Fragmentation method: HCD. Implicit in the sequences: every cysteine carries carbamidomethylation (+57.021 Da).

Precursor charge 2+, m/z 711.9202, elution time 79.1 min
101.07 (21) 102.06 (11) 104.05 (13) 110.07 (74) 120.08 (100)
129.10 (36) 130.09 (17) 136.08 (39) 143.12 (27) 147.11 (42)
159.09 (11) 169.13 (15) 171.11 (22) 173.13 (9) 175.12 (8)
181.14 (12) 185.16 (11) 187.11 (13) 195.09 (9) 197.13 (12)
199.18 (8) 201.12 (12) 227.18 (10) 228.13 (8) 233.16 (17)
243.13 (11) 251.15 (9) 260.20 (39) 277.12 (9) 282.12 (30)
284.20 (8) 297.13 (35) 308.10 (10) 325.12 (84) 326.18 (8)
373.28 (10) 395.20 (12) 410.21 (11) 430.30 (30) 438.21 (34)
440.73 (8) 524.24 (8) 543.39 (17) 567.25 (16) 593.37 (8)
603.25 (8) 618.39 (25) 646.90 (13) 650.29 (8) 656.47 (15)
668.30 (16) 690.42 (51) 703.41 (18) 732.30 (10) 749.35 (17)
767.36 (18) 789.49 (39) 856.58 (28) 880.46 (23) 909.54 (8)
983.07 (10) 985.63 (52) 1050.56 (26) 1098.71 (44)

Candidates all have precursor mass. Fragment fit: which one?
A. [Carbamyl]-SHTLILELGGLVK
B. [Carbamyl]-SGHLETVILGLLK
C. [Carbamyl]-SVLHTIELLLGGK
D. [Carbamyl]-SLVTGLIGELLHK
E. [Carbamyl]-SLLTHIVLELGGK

B, which is [Carbamyl]-SGHLETVILGLLK. Matches (b and y ions) = 2 for A, 19 for B, 2 for C, 2 for D and 2 for E.

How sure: 0.99
Labelled peaks: 147.11 [y1]; 260.20 [y2]; 373.28 [y3]; 430.30 [y4]; 543.39 [y5]; 656.47 [y6]; 856.58 [y8]; 985.63 [y9]; 1098.71 [y10]; 618.39 [y11^2+]; 646.90 [y12^2+]; 325.12 [b3]; 438.21 [b4]; 567.25 [b5]; 668.30 [b6]; 767.36 [b7]; 880.46 [b8]; 440.73 [b8^2+]; 1050.56 [b10]; 129.10 [y1-H2O]; 130.09 [y1-NH3]; 650.29 [b6-H2O]; 749.35 [b7-H2O]; 297.13 [a3]; 410.21 [a4]; 703.41 [precursor-NH3^2+]; 143.12 [internal LG-CO]; 171.11 [internal LG]; 173.13 [internal TV-CO]; 195.09 [internal GH]; 199.18 [internal IL-CO]; 201.12 [internal TV]; 227.18 [internal IL]; 243.13 [internal LE]; 251.15 [internal HL]; 284.20 [internal ILG]; 102.06 [immonium E]; 110.07 [immonium H]